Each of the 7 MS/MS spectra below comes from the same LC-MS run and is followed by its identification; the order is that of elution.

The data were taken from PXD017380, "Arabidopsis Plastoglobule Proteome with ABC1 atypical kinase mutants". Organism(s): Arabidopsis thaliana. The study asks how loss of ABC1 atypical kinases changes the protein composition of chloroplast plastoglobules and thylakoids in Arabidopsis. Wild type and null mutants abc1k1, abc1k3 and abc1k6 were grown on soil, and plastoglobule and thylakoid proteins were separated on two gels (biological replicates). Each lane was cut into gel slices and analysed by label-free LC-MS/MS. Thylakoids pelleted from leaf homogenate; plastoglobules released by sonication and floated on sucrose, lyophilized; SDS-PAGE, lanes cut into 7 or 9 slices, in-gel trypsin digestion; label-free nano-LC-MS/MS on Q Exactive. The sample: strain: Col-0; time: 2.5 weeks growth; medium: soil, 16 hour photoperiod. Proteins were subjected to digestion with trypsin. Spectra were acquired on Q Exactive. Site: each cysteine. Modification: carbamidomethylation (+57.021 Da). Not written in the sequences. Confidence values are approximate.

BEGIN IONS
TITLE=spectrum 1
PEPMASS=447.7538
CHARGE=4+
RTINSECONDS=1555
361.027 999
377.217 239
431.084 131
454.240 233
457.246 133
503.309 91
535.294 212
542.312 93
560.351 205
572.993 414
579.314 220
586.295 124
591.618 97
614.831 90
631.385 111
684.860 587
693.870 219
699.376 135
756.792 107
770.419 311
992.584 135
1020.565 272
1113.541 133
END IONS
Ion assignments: 454.24 is b9 2+ | 503.31 is y5 | 535.29 is y16 3+ | 560.35 is y6 | 572.99 is y17 3+ | 579.31 is b11 2+ | 614.83 is b12 2+ | 631.39 is y7 | 684.86 is b14-H2O 2+ | 693.87 is b14 2+ | 770.42 is b8 | 1020.57 is b10
Best candidate: ALRLSGGDHIHAGTVVGK, 99%
Elemental formula: C77H130N26O23 | Backbone bonds with an ion: 9 of 17 | Species: Arabidopsis thaliana | Precursor neutral mass: 1786.986 Da

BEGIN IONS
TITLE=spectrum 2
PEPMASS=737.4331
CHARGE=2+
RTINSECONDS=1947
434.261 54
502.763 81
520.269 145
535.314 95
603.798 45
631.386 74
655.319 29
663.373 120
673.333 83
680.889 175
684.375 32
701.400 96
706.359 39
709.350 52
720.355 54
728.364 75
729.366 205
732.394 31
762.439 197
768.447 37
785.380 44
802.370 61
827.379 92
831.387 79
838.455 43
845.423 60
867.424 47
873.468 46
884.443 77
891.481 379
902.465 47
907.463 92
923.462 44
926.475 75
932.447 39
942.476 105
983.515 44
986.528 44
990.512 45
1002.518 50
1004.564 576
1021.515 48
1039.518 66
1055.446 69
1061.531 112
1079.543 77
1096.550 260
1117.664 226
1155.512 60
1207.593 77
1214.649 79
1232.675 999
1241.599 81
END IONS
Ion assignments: 434.26 is y4 | 535.31 is y5 | 663.37 is y6 | 680.89 is y12 2+ | 762.44 is y7 | 873.47 is y8-H2O | 891.48 is y8 | 1004.56 is y9 | 1117.66 is y10 | 1214.65 is b11 | 1232.68 is y11
Best candidate: LKDILEVQTSSLK, 99%
Elemental formula: C65H116N16O22 | Backbone bonds with an ion: 10 of 12 | Precursor neutral mass: 1472.852 Da

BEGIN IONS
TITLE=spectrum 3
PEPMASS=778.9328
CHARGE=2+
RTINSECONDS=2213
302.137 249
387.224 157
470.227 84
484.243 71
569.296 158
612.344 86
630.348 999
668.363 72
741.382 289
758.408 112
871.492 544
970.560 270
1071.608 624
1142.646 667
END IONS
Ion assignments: 302.14 is b3 | 484.24 is internal PGDTL | 569.30 is b6-H2O | 612.34 is y6-H2O | 630.35 is y6 | 668.36 is b7-H2O | 741.38 is y7-NH3 | 758.41 is y7 | 871.49 is y8 | 970.56 is y9 | 1071.61 is y10 | 1142.65 is y11
Best candidate: VSDIATVLQPGDTLK, 99%
Elemental formula: C68H117N17O24 | Backbone bonds with an ion: 7 of 14 | Precursor neutral mass: 1555.851 Da

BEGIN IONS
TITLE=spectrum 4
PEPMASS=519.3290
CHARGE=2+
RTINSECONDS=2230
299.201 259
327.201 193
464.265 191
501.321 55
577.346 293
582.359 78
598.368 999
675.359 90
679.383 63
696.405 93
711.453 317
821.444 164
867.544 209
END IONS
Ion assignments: 327.20 is b4 | 501.32 is y5 | 598.37 is y6 | 711.45 is y7 | 867.54 is y9
Best candidate: GLGVIPGIVGR, 90%
Elemental formula: C47H84N14O12 | Backbone bonds with an ion: 4 of 10 | Precursor neutral mass: 1036.643 Da

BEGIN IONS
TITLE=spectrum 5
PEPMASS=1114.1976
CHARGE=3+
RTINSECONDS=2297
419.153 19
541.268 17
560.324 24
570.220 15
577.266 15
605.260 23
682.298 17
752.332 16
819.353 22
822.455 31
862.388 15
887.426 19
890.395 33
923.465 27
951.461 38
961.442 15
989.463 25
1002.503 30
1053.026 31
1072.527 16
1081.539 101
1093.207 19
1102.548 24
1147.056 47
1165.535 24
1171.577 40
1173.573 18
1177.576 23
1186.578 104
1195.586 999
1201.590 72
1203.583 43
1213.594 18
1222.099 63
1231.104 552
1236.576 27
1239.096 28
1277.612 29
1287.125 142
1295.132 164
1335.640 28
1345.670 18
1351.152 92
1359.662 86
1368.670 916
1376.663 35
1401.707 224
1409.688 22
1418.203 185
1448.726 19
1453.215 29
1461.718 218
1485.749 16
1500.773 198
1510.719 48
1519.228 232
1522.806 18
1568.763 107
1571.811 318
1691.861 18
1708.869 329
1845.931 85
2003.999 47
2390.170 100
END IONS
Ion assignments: 577.27 is a6 | 605.26 is b6 | 752.33 is b7 | 822.46 is y7 | 887.43 is b9-CH4SO | 923.47 is y16 2+ | 961.44 is b19-H2O 2+ | 1002.50 is y18 2+ | 1053.03 is y19 2+ | 1072.53 is y20-H2O 2+ | 1081.54 is y20 2+ | 1147.06 is y21 2+ | 1186.58 is y22-H2O 2+ | 1195.59 is y22 2+ | 1201.59 is y10 | 1222.10 is y23-H2O 2+ | 1231.10 is y23 2+ | 1295.13 is y24 2+ | 1359.66 is y25-H2O 2+ | 1368.67 is y25 2+ | 1401.71 is y12 | 1409.69 is y26-NH3 2+ | 1418.20 is y26 2+ | 1453.22 is y27-NH3 2+ | 1461.72 is y27 2+ | 1500.77 is y13 | 1510.72 is y28-NH3 2+ | 1519.23 is y28 2+ | 1568.76 is y29 2+ | 1571.81 is y14 | 1708.87 is y15 | 1845.93 is y16 | 2004.00 is y18 | 2390.17 is y22
Best candidate: GM[Oxidation]VDSVFQAPMGTGTHHAVLSSYEYVSQGLR, 99%
Elemental formula: C145H222N40O47S2 | Backbone bonds with an ion: 19 of 30 | Precursor neutral mass: 3339.571 Da

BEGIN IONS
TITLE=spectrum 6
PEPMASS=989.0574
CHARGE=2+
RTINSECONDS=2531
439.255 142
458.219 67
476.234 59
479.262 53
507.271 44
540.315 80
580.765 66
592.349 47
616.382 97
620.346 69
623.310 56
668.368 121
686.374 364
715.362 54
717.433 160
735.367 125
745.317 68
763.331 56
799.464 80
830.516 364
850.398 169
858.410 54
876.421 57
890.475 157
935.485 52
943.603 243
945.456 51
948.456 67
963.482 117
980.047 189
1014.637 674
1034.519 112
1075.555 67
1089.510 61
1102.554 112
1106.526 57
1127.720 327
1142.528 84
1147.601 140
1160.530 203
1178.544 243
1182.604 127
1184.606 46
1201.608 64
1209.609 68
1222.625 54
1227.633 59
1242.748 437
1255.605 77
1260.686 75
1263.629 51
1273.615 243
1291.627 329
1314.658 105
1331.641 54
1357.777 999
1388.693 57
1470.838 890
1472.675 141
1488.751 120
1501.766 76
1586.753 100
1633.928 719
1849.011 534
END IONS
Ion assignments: 592.35 is a5 | 616.38 is y6 | 620.35 is b5 | 717.43 is y7 | 735.37 is b6 | 830.52 is y8 | 850.40 is b7 | 935.49 is a8 | 943.60 is y9 | 963.48 is b8 | 980.05 is precursor-H2O 2+ | 1014.64 is y10 | 1034.52 is b9 | 1127.72 is y11 | 1147.60 is b10 | 1242.75 is y12 | 1260.69 is b11 | 1357.78 is y13 | 1633.93 is y15 | 1849.01 is y17
Best candidate: KSQYLDDIAILTGATVIR, 99%
Elemental formula: C88H149N23O28 | Backbone bonds with an ion: 10 of 17 | Precursor neutral mass: 1976.100 Da

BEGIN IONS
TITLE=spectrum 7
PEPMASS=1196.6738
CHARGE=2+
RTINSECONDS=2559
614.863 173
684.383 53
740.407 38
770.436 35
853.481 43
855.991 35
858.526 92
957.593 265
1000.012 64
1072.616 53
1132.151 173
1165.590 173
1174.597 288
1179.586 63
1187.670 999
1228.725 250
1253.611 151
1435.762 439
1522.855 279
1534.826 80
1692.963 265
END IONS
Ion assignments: 614.86 is y11 2+ | 740.41 is b8 | 770.44 is y14 2+ | 853.48 is b9 | 858.53 is y8 | 957.59 is y9 | 1072.62 is y10 | 1132.15 is y22 2+ | 1187.67 is precursor-H2O 2+ | 1228.73 is y11 | 1435.76 is b14 | 1522.86 is y14-NH3 | 1534.83 is b15 | 1692.96 is y16-NH3
Best candidate: EALQAAVGLPVDRDVPVIGFIGR, 90%
Elemental formula: C108H178N30O31 | Backbone bonds with an ion: 7 of 22 | Precursor neutral mass: 2391.333 Da